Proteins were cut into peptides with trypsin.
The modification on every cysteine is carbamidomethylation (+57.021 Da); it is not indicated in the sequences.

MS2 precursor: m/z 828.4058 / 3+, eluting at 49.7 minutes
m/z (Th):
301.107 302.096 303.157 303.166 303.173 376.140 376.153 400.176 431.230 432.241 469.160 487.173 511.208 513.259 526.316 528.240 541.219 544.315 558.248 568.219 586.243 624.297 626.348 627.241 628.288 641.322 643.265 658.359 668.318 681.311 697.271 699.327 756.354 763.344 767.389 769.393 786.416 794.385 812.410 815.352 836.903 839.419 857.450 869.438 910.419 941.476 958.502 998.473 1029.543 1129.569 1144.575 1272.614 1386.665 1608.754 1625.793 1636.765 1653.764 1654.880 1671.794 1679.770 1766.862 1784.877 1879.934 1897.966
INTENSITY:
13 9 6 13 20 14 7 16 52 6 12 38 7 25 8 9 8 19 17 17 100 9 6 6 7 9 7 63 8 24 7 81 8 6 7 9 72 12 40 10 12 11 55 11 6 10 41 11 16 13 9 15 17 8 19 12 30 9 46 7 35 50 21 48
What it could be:
1. DADGQVIIGEVNQDATAQNIQQR 0.99
Chemical formula: C101H167N33O40
Cleavages seen: 18 of 22
Measured neutral mass: 2482.196 Da
Annotated peaks:
302.10	b3
303.17	y2
431.23	y3
469.16	b5-H2O
487.17	b5
544.32	y4
558.25	a6
586.24	b6
641.32	y5-NH3
658.36	y5
681.31	b7-H2O
699.33	b7
769.39	y6-NH3
786.42	y6
812.41	b8
857.45	y7
869.44	b9
941.48	y8-NH3
958.50	y8
998.47	b10
1029.54	y9
1144.58	y10
1272.61	y11
1386.67	y12
1608.75	b16-H2O
1653.76	y15-H2O
1671.79	y15
1679.77	b17-H2O
1766.86	y16-H2O
1784.88	y16
1879.93	y17-H2O
1897.97	y17